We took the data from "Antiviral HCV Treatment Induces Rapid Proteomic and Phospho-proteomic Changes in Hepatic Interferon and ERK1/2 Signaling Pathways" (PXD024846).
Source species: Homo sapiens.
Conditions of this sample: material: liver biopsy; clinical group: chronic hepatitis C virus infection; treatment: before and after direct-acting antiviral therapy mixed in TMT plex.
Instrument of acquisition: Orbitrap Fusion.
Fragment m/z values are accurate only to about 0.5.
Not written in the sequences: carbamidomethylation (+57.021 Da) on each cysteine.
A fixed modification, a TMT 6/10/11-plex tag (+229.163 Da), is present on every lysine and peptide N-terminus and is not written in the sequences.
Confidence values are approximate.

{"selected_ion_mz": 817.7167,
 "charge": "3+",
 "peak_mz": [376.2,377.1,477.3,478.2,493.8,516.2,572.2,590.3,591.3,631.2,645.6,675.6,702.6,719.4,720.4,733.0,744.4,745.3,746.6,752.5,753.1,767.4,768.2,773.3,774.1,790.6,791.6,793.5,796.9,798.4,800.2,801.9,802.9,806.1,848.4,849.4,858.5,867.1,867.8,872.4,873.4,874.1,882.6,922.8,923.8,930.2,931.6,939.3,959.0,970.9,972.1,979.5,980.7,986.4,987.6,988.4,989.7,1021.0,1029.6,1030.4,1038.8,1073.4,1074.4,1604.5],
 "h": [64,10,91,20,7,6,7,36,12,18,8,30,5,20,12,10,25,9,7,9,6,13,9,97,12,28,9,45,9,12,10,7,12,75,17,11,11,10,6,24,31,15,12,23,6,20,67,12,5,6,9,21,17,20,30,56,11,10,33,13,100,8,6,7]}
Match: NATDLQNSSM(+15.99)S(+79.97)EEELTK (prob. 60%) or NATDLQNSS(+79.97)M(+15.99)SEEELTK (prob. 30%) or NATDLQNS(+79.97)SM(+15.99)SEEELTK (prob. 10%)
Source protein: Peroxisomal biogenesis factor 19 (PEX19, P40855)
Residues: 139-155
Protein's organism: Homo sapiens
Observed mass: 2450.128 Da
Peak labels under the best match: 376.2 y1; 377.1 y1 M+1; 477.3 y2; 478.2 y2 M+1; 493.8 b7^2+; 516.2 b3; 590.3 y3; 591.3 y3 M+1; 631.2 b4; 719.4 y4; 744.4 b5; 745.3 b5 M+1; 753.1 b12-H3PO4^2+; 790.6 y11^2+; 793.5 b12-H2O^2+; 848.4 y5; 849.4 y5 M+1; 867.1 b13^2+; 872.4 b6; 882.6 b14-H3PO4^2+; 931.6 b14^2+; 986.4 b7; 988.4 b15^2+; 1029.6 b16-H2O^2+; 1038.8 b16^2+; 1073.4 b8; 1074.4 b8 M+1